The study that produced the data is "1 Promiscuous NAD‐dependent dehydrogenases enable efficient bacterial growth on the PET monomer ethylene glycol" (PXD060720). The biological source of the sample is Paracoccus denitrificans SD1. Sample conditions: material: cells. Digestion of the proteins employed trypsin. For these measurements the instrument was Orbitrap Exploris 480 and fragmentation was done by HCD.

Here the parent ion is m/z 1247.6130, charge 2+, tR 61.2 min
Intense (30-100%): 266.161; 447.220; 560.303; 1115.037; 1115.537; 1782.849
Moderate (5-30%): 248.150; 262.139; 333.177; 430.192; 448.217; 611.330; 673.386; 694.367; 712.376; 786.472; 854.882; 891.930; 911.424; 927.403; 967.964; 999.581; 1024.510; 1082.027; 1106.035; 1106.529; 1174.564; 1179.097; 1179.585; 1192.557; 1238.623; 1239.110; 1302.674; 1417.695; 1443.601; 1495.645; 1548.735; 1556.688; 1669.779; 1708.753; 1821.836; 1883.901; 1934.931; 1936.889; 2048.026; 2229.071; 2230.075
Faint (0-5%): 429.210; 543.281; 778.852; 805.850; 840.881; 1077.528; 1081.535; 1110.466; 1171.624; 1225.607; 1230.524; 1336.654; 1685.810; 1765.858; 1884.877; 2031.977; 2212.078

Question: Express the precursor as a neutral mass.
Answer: From (m/z − 1.00728) × 2 we get 2493.211 Da.

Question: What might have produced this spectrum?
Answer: HKPTFTPHMDMGDNVIIINADK
Probability correct: 0.99
Other candidates: none in contention

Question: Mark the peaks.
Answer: 248.150: b(2)-H2O; 262.139: y(2); 266.161: b(2); 333.177: y(3); 429.210: y(4)-H2O; 430.192: y(4)-NH3; 447.220: y(4); 543.281: y(5)-NH3; 560.303: y(5); 611.330: b(5); 673.386: y(6); 694.367: b(6)-H2O; 712.376: b(6); 786.472: y(7); 854.882: b(15)^2; 891.930: y(16)^2; 911.424: b(16)^2; 967.964: b(17)^2; 999.581: y(9); 1024.510: b(18)^2; 1077.528: b(9); 1081.535: b(19)^2; 1106.035: y(20)-H2O^2; 1106.529: y(20)-NH3^2; 1115.037: y(20)^2; 1115.537: y(20)^2 isotope; 1171.624: y(11); 1174.564: b(21)^2; 1179.097: y(21)^2; 1192.557: b(10); 1239.110: parent-NH3^2; 1302.674: y(12); 1417.695: y(13); 1495.645: b(13); 1548.735: y(14); 1685.810: y(15); 1708.753: b(15); 1782.849: y(16); 1821.836: b(16); 1883.901: y(17); 1934.931: b(17); 2048.026: b(18); 2229.071: y(20); 2230.075: y(20) isotope